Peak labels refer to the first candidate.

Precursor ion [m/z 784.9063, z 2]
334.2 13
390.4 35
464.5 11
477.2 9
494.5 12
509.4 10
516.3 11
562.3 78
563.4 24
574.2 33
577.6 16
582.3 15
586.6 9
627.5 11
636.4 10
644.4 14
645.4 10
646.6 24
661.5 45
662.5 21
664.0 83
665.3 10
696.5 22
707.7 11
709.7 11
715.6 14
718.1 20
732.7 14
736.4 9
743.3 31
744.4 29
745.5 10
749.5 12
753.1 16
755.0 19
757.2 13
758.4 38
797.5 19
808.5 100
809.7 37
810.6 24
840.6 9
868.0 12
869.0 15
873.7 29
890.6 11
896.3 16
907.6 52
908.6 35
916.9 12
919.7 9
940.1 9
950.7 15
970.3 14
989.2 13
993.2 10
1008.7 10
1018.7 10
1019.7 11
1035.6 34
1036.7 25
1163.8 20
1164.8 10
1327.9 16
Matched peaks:
y_3 +KSR 390.4
y_5 +GD 562.3
y_6 +V 661.5
y_7 +F 808.5
y_8 +V 907.6
y_9 +Q 1035.6
y_10 +Q 1163.8
y_11(2+) +Y 664.0
y_9-NH3 1018.7
b_4-H2O 516.3
b_5-H2O 644.4
b_7-H2O or y_8-NH3 890.6
y_5 isotope 563.4
y_9 isotope 1036.7
y_10 isotope 1164.8
Best hit: ELYQQVFVGDKSR (99%)
PTMs: none | Formula: C70H109N19O22 | Theoretical neutral mass: 1567.7995 Da | Precursor error: -0.9 ppm | Share of listed intensity explained: 41% | Bonds covered: 8 of 12 | Neutral mass: 1567.798 Da | Order taken from the database: E1-L2, G9-D10, K11-R13

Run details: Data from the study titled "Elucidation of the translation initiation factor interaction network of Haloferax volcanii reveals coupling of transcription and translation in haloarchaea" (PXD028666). Sample species: Haloferax volcanii. Recorded for this sample: material: cytoplasmic extract, nickel affinity eluate; extract: His6-tag co-affinity isolation, tryptic digest. Protease: trypsin. Fragmentation was carried out by CID, with LTQ Orbitrap Velos as the instrument. Expect fragment mass errors of up to 0.5 m/z.